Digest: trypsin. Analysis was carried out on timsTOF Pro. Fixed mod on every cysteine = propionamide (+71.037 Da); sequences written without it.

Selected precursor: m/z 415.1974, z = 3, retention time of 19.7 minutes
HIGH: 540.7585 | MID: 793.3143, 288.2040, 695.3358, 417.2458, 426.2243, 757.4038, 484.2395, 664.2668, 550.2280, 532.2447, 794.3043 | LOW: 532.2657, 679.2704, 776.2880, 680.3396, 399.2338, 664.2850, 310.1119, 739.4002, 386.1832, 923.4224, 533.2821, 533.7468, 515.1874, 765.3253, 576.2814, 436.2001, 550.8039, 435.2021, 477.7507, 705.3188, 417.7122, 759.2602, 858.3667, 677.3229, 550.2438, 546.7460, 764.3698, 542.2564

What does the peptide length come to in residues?
Number of residues: 9.

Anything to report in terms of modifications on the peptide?
No, there is none to report.

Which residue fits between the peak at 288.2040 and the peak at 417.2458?
The spacing comes out at 129.0418. That corresponds to glutamate (E), residue mass 129.0426.

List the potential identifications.
YNDRYDEIR
Probability: 99%

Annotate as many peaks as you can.
| m/z | ion |
|---|---|
| 540.7585 | y8++ |
| 288.2040 | y2 |
| 695.3358 | y5 |
| 417.2458 | y3 |
| 426.2243 | y6++ |
| 550.2280 | int(DRYD) |
| 532.2447 | y8-NH3++ |
| 399.2338 | y3-H2O |
| 435.2021 | int(DRY) |
| 417.7122 | y6-NH3++ |
| 677.3229 | y5-H2O |

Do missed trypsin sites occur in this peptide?
1, C-terminal to R4.

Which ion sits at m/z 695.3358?
Ion y5 is the peak at m/z 695.3358: the last 5 residues (YDEIR), charge 1+.

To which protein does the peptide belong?
Large ribosomal subunit protein eL8 (RPL7A, P62424), residues 226 to 234.

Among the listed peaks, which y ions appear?
y2, y3, y5, y6 and y8.